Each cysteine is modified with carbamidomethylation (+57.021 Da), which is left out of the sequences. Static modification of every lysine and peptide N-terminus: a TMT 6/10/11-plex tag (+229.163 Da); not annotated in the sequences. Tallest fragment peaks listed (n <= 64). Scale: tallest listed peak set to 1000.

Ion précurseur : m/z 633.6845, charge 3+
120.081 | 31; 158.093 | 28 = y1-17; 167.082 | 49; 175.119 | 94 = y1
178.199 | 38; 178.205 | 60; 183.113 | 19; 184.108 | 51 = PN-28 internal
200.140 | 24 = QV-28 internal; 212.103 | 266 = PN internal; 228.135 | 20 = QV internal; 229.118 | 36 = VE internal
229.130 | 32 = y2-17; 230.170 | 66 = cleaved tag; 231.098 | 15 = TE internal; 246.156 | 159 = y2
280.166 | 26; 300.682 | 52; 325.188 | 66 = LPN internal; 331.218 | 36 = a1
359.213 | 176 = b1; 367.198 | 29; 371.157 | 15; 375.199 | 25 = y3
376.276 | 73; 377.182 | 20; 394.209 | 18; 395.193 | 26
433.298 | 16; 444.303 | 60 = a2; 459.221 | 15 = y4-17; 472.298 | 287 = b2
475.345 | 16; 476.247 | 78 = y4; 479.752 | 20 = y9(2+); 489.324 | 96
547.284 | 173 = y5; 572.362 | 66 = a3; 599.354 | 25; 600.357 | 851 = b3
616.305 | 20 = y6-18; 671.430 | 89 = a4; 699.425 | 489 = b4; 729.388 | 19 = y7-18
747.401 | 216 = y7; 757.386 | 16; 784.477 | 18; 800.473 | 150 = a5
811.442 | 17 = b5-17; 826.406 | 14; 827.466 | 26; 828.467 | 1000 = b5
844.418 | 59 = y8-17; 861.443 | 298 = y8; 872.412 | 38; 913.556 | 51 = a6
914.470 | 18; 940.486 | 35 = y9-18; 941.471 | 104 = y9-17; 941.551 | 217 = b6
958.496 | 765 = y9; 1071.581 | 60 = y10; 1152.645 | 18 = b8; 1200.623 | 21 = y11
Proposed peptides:
1. EIQVELPNLSATEAR, probability 0.99
Mods: only the fixed ones
Molecular formula: C79[13C]4H140N21[15N]O28
Calculated monoisotopic mass: 1898.0312 Da
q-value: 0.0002
Precursor neutral mass: 1898.032 Da
Order taken from the database: L9-S10

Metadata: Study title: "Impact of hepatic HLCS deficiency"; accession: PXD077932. Sample origin: Mus musculus. The digestion used trypsin. Spectra were acquired by HCD fragmentation; the instrument was Orbitrap Fusion Lumos.